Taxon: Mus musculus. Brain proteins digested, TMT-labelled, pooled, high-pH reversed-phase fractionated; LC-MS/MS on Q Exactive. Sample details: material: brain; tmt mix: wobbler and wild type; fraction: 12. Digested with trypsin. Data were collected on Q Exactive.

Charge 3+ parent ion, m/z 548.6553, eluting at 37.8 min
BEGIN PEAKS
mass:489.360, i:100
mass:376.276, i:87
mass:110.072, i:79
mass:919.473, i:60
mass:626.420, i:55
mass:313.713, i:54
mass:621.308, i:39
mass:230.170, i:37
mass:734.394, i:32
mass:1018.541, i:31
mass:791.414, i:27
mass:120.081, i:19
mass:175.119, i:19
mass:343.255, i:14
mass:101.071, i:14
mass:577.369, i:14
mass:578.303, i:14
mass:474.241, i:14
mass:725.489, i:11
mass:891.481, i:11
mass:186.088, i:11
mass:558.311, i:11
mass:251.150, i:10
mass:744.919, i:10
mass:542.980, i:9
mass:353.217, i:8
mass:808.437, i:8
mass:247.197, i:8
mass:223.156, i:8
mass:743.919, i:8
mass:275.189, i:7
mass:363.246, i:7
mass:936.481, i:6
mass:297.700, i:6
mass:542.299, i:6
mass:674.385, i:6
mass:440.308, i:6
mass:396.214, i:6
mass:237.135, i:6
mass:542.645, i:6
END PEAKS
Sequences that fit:
#1 (+229.16)-DEFLGQVHLK(+229.16) (very strong)
Modified residues: a TMT 6/10/11-plex tag on the N-terminus and a TMT 6/10/11-plex tag on K10
Molecular formula: C70[13C]8H124N16[15N]2O20
Calculated monoisotopic mass: 1642.9448 Da
Explained intensity: 83%
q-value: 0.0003
Neutral mass: 1642.944 Da
Order not fixed by the main ion series: D1-E2
What each peak is:
BEGIN PEAKS
mass:489.360, i:100, ann:y2+
mass:376.276, i:87, ann:y1+
mass:110.072, i:79, ann:imm. H
mass:919.473, i:60, ann:b6+
mass:626.420, i:55, ann:y3+
mass:313.713, i:54, ann:y3++
mass:621.308, i:39, ann:b3+
mass:230.170, i:37, ann:tag ion
mass:734.394, i:32, ann:b4+
mass:1018.541, i:31, ann:b7+
mass:791.414, i:27, ann:b5+
mass:120.081, i:19, ann:imm. F
mass:175.119, i:19, ann:?
mass:343.255, i:14, ann:?
mass:101.071, i:14, ann:imm. Q
mass:577.369, i:14, ann:?
mass:578.303, i:14, ann:b8++
mass:474.241, i:14, ann:b2+
mass:725.489, i:11, ann:y4+
mass:891.481, i:11, ann:a6+
mass:186.088, i:11, ann:internal-GQ
mass:558.311, i:11, ann:?
mass:251.150, i:10, ann:internal-HL
mass:744.919, i:10, ann:?
mass:542.980, i:9, ann:prec-NH3+++
mass:353.217, i:8, ann:?
mass:808.437, i:8, ann:?
mass:247.197, i:8, ann:?
mass:223.156, i:8, ann:internal-HL-CO
mass:743.919, i:8, ann:?
mass:275.189, i:7, ann:?
mass:363.246, i:7, ann:y4++
mass:936.481, i:6, ann:?
mass:297.700, i:6, ann:?
mass:542.299, i:6, ann:?
mass:674.385, i:6, ann:?
mass:440.308, i:6, ann:?
mass:396.214, i:6, ann:?
mass:237.135, i:6, ann:internal-VH
mass:542.645, i:6, ann:?
END PEAKS